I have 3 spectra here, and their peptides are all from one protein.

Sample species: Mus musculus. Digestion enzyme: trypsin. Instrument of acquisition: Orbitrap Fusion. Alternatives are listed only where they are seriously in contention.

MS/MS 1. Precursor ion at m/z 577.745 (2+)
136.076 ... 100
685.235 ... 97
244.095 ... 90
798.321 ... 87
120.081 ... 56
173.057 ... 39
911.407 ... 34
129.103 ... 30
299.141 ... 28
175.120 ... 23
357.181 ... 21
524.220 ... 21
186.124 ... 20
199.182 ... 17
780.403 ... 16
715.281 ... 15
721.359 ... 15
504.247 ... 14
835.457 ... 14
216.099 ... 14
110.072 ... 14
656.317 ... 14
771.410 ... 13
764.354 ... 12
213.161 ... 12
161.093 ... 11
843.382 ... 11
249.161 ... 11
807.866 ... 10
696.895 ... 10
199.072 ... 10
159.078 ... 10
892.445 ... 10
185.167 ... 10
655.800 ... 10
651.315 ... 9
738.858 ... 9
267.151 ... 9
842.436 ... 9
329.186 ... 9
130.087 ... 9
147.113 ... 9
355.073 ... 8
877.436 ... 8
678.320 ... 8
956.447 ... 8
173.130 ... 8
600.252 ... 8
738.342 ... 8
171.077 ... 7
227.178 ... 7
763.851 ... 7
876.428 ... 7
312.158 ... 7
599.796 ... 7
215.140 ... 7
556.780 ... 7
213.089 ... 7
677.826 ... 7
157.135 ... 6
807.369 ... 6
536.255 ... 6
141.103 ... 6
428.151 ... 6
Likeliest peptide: DGALIC[Carboxymethyl]TSC[Carboxymethyl]R
Assignment confidence: confident
Alternatives: none
Marked peaks:
* 175.12 = y1 +R
* 524.22 = y4 +TSC[Carboxymethyl]
* 685.24 = y5 +C[Carboxymethyl]
* 798.32 = y6 +I
* 911.41 = y7 +L
* 173.06 = b2 +DG
* 244.10 = b3 +A
* 357.18 = b4 +L
* 216.10 = a3
* 329.19 = a4

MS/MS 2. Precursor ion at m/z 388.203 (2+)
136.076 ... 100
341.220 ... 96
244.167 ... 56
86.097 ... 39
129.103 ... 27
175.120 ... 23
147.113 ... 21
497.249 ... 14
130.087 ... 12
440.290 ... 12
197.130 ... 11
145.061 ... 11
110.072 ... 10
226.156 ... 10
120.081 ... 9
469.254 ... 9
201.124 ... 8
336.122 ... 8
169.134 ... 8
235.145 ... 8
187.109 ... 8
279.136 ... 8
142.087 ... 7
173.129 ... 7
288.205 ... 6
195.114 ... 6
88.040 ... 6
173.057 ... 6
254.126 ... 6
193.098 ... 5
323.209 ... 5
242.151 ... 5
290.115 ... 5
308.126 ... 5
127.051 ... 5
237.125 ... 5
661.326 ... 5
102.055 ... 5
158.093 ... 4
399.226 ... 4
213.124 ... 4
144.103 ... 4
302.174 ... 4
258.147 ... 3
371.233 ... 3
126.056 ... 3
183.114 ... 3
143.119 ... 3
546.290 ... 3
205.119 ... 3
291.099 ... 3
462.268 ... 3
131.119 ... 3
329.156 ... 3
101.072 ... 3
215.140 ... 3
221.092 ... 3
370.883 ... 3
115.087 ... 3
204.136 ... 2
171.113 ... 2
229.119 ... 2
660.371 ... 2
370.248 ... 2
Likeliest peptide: DGYVPPK
Assignment confidence: confident
Alternatives: none
Marked peaks:
* 147.11 = y1 +K
* 244.17 = y2 +P
* 341.22 = y3 +P
* 440.29 = y4 +V
* 660.37 = y6 +GY
* 173.06 = b2 +DG
* 336.12 = b3 +Y
* 129.10 = y1-H2O
* 130.09 = y1-NH3
* 226.16 = y2-H2O
* 323.21 = y3-H2O
* 88.04 = a1
* 145.06 = a2
* 308.13 = a3
* 169.13 = internal-VP-CO
* 193.10 = internal-GY-CO
* 195.11 = internal-PP
* 197.13 = internal-VP
* 221.09 = internal-GY
* 136.08 = imm(Y)

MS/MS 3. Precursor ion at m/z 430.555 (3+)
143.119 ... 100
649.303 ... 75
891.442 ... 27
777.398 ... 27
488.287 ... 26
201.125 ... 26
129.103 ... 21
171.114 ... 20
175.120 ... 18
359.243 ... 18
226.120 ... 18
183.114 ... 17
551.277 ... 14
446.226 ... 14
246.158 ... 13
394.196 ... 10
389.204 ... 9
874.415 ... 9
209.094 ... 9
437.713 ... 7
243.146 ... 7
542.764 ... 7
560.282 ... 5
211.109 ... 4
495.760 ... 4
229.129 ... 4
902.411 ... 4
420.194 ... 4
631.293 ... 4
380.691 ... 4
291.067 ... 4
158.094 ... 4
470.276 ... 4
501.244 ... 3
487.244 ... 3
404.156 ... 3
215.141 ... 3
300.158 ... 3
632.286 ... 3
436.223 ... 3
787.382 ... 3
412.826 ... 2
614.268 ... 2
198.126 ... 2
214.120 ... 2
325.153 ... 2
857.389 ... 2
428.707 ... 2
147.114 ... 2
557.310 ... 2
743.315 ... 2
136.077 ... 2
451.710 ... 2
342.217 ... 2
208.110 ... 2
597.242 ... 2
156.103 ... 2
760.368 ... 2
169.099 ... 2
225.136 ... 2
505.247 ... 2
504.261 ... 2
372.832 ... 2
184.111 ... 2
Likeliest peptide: GLEVNKC[Carboxymethyl]EIAR
Assignment confidence: confident
Alternatives: none
Marked peaks:
* 175.12 = y1 +R
* 246.16 = y2 +A
* 359.24 = y3 +I
* 488.29 = y4 +E
* 649.30 = y5 +C[Carboxymethyl]
* 325.15 = y5 2+
* 777.40 = y6 +K
* 389.20 = y6 2+
* 891.44 = y7 +N
* 446.23 = y7 2+
* 495.76 = y8 2+ +V
* 560.28 = y9 2+ +E
* 171.11 = b2 +GL
* 300.16 = b3 +E
* 158.09 = y1-NH3
* 229.13 = y2-NH3
* 342.22 = y3-NH3
* 470.28 = y4-H2O
* 631.29 = y5-H2O
* 760.37 = y6-NH3
* 380.69 = y6-NH3 2+
* 874.42 = y7-NH3
* 437.71 = y7-NH3 2+
* 487.24 = y8-NH3 2+
* 551.28 = y9-H2O 2+
* 143.12 = a2
* 214.12 = internal-VN
* 243.15 = internal-NK
* 291.07 = internal-C[Carboxymethyl]E

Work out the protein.
Coronin-1A (Coro1a, O89053).

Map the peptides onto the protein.
DGALICTSCR (187-196), GLEVNKCEIAR (326-336), DGYVPPK (394-400).

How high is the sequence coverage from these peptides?
The coverage comes to 28 of 461 residues, or 6%.